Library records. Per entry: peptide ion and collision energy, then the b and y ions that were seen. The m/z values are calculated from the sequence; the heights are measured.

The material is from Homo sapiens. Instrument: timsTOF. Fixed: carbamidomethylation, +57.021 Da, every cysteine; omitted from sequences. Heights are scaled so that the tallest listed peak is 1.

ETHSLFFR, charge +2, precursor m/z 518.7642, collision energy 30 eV
  455.188 / 1.00 <b4>
  469.256 / 0.30 <y3>
  582.340 / 0.92 <y4>
  669.372 / 0.88 <y5>
  715.341 / 0.52 <b6>
  806.431 / 0.36 <y6>
  862.409 / 0.79 <b7>

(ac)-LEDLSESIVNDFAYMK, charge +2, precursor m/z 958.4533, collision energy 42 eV
  285.145 / 0.72 <b2>
  400.171 / 1.00 <b3>
  441.217 / 0.54 <y3>
  512.254 / 0.33 <y4>
  513.255 / 0.57 <b4>
  600.288 / 0.31 <b5>
  659.322 / 0.23 <y5>
  729.330 / 0.28 <b6>
  774.349 / 0.52 <y6>
  816.362 / 0.69 <b7>
  888.392 / 0.20 <y7>
  987.460 / 0.40 <y8>
  1028.515 / 0.19 <b9>
  1100.544 / 0.34 <y9>
  1187.577 / 0.32 <y10>
  1316.619 / 0.77 <y11>
  1403.651 / 0.48 <y12>
  1404.653 / 0.22 <b12>
  1475.690 / 0.42 <b13>

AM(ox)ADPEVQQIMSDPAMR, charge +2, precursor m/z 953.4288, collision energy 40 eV
  290.117 / 0.45 <b3>
  405.144 / 0.46 <b4>
  474.249 / 1.00 <y4>
  589.276 / 0.49 <y5>
  631.239 / 0.18 <b6>
  676.308 / 0.45 <y6>
  730.308 / 0.58 <b7>
  807.349 / 0.32 <y7>
  858.366 / 0.36 <b8>
  920.433 / 0.34 <y8>
  986.425 / 0.44 <b9>
  1048.491 / 0.31 <y9>
  1099.509 / 0.33 <b10>
  1176.550 / 0.43 <y10>
  1230.549 / 0.18 <b11>
  1275.618 / 0.19 <y11>
  1317.581 / 0.25 <b12>
  1432.608 / 0.42 <b13>
  1501.714 / 0.20 <y13>
  1529.661 / 0.29 <b14>
  1600.698 / 0.41 <b15>
  1687.778 / 0.33 <y15>

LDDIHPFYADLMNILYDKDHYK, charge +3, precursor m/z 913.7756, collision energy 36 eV
  310.176 / 0.31 <y2>
  344.145 / 0.34 <b3>
  447.235 / 0.99 <y3>
  457.229 / 0.44 <b4>
  562.262 / 0.30 <y4>
  594.272 / 0.54 <b10++>
  594.288 / 0.35 <b5>
  690.357 / 0.44 <y5>
  720.353 / 0.57 <y11++>
  773.356 / 0.59 <b13++>
  805.384 / 0.34 <y6>
  829.898 / 0.39 <b14++>
  838.409 / 0.28 <b7>
  886.440 / 0.62 <b15++>
  951.459 / 1.00 <y15++>
  968.447 / 0.15 <y7>
  1072.510 / 0.52 <b9>
  1073.519 / 0.54 <y17++>
  1081.531 / 0.39 <y8>
  1142.049 / 0.48 <y18++>
  1147.046 / 0.41 <b19++>
  1215.575 / 0.18 <b20++>
  1300.621 / 0.24 <b11>
  1308.658 / 0.26 <y10>
  1431.661 / 0.65 <b12>
  1545.704 / 0.31 <b13>

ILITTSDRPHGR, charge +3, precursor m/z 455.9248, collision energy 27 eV
  227.175 / 0.23 <b2>
  311.680 / 0.11 <y5++>
  369.194 / 0.06 <y6++>
  369.199 / 0.14 <y3>
  412.710 / 0.13 <y7++>
  463.234 / 0.20 <y8++>
  466.252 / 0.09 <y4>
  513.757 / 0.42 <y9++>
  570.299 / 1.00 <y10++>
  596.328 / 0.09 <b11++>
  622.353 / 0.12 <y5>
  626.841 / 0.87 <y11++>
  737.380 / 0.21 <y6>
  744.414 / 0.05 <b7>
  824.412 / 0.04 <y7>
  925.460 / 0.08 <y8>

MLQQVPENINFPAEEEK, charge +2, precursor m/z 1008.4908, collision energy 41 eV
  373.190 / 0.76 <b3>
  501.249 / 0.57 <b4>
  534.241 / 0.74 <y4>
  600.317 / 0.71 <b5>
  697.370 / 0.39 <b6>
  702.330 / 0.57 <y6>
  849.399 / 0.44 <y7>
  963.442 / 1.00 <y8>
  1076.526 / 0.94 <y9>
  1416.664 / 0.55 <y12>

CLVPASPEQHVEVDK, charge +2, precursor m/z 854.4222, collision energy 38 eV
  274.122 / 0.40 <b2>
  373.190 / 0.73 <b3>
  490.251 / 0.41 <y4>
  628.312 / 0.47 <b6>
  854.408 / 1.00 <b8>
  854.437 / 0.46 <y7>
  1080.532 / 0.74 <y9>
  1167.564 / 0.66 <y10>
  1335.654 / 0.34 <y12>

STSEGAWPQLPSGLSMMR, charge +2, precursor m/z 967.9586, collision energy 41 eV
  306.159 / 0.74 <y2>
  437.200 / 0.41 <y3>
  524.232 / 0.75 <y4>
  533.220 / 0.70 <b6>
  637.316 / 0.43 <y5>
  694.337 / 0.47 <y6>
  719.299 / 0.74 <b7>
  781.370 / 0.22 <y7>
  816.352 / 0.55 <b8>
  878.422 / 0.84 <y8>
  944.411 / 0.27 <b9>
  991.506 / 0.47 <y9>
  1057.495 / 0.47 <b10>
  1119.565 / 0.22 <y10>
  1216.618 / 1.00 <y11>
  1298.601 / 0.47 <b13>
  1411.685 / 0.35 <b14>
  1530.756 / 0.53 <y14>

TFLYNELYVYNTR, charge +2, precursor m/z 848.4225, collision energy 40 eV
  249.123 / 0.59 <b2>
  553.273 / 1.00 <y4>
  652.341 / 0.86 <y5>
  768.356 / 0.56 <b6>
  815.405 / 0.72 <y6>
  928.489 / 0.45 <y7>
  1057.531 / 0.50 <y8>
  1171.574 / 0.42 <y9>
  1334.638 / 0.38 <y10>
  1447.722 / 0.42 <y11>

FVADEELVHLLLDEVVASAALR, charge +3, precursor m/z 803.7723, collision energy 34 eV
  517.309 / 0.91 <y5>
  572.322 / 0.45 <y11++>
  577.298 / 0.66 <b10++>
  588.346 / 0.62 <y6>
  633.840 / 0.73 <b11++>
  687.415 / 0.47 <y7>
  812.417 / 0.71 <b14++>
  903.446 / 0.69 <b8>
  911.485 / 0.23 <b16++>
  947.004 / 1.00 <b17++>
  1082.086 / 0.89 <y20++>
  1143.637 / 0.26 <y11>
  1153.589 / 0.62 <b10>
  1266.673 / 0.44 <b11>

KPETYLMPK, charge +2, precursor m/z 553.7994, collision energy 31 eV
  226.155 / 0.18 <b2>
  244.166 / 0.87 <y2>
  355.198 / 0.07 <b3>
  375.206 / 0.35 <y3>
  456.245 / 0.07 <b4>
  488.290 / 0.07 <y4>
  619.309 / 0.23 <b5>
  651.353 / 0.16 <y5>
  732.393 / 0.46 <b6>
  752.401 / 0.13 <y6>
  863.433 / 1.00 <b7>
  881.444 / 0.09 <y7>
  960.486 / 0.06 <b8>
  978.496 / 0.89 <y8>

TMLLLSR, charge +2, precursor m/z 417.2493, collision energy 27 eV
  233.095 / 0.19 <b2>
  346.180 / 0.23 <b3>
  375.235 / 0.34 <y3>
  488.319 / 0.42 <y4>
  601.403 / 1.00 <y5>
  732.444 / 0.30 <y6>